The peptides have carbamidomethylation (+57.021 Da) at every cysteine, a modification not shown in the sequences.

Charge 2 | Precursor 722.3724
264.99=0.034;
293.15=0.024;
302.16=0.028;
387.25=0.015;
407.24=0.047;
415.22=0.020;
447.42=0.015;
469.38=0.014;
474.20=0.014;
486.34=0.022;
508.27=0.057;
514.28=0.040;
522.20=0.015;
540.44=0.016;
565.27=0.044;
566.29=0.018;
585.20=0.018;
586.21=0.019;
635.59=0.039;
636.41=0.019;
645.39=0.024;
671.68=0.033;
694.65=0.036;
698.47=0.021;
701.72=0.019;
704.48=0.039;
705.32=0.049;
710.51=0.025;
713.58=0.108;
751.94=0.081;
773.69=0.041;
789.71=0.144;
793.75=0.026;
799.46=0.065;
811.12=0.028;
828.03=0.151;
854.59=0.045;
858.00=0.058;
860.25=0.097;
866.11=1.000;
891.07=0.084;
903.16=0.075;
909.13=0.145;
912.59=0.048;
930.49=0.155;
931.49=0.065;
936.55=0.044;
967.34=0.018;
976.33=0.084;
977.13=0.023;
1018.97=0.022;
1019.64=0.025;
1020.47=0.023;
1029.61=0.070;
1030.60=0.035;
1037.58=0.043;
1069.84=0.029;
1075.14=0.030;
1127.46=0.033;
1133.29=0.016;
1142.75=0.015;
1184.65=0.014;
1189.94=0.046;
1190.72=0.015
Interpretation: MGLLVMAYGTPYK [99%]
Mods: none
Formula: C67H106N14O17S2
Backbone bonds with an ion: 7 of 12
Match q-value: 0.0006
Protein match: Coproporphyrin III ferrochelatase (cpfC, P64124)
Protein positions: 5-17
Organism: Staphylococcus aureus
Neutral mass: 1442.730 Da
Stretches of unproven order: M1-L3, A7-Y8, P11-K13
Assigned peaks: 407.24 -> y3, 508.27 -> y4, 565.27 -> y5, 799.46 -> y7, 930.49 -> y8, 1029.61 -> y9, 302.16 -> b3, 514.28 -> b5, 645.39 -> b6, 936.55 -> b9, 1037.58 -> b10, 293.15 -> y2-NH3, 698.47 -> b7-H2O, 1019.64 -> b10-H2O, 486.34 -> a5, 713.58 -> precursor-H2O 2+, 566.29 -> y5 isotope, 931.49 -> y8 isotope, 1030.60 -> y9 isotope

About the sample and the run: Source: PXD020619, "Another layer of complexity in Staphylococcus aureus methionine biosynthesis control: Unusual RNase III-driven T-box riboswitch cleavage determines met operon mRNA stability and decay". Organism of origin: Staphylococcus aureus subsp. aureus str. Newman. Protease: trypsin. MS2 resolution: low (0.5 m/z tolerance).